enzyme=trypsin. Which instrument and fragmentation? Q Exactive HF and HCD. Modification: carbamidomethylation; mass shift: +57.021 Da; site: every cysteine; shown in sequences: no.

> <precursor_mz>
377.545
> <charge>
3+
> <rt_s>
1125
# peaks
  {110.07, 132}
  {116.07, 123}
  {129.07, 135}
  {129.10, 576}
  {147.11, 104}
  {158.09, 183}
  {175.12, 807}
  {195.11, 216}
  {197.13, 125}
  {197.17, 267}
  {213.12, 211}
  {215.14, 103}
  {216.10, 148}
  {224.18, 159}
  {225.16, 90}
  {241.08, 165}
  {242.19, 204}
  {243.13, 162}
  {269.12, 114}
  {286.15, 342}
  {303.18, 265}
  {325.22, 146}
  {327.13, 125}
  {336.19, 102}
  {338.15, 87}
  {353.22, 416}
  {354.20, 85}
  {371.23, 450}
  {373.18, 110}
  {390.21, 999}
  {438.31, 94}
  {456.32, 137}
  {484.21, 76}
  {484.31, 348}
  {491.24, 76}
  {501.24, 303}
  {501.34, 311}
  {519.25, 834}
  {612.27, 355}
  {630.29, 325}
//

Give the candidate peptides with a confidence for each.
* KLELQESQR (prob. 99%)

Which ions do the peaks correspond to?
ion	m/z
y1-NH3	158.09
y1	175.12
int LE-CO	215.14
int SQ	216.10
b2-H2O	224.18
b2-NH3	225.16
b2	242.19
int LE	243.13
y2-NH3	286.15
y2	303.18
b3-H2O	353.22
b3-NH3	354.20
b3	371.23
y3-NH3	373.18
y3	390.21
a4	456.32
b4	484.31
y4-H2O	501.24
y4	519.25
y5-NH3	630.29

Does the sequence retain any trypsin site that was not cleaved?
1; cleavage was missed after K1.

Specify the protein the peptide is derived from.
Ciliary rootlet coiled-coil protein 2 (Crocc2, F6XLV1), residues 204 to 212.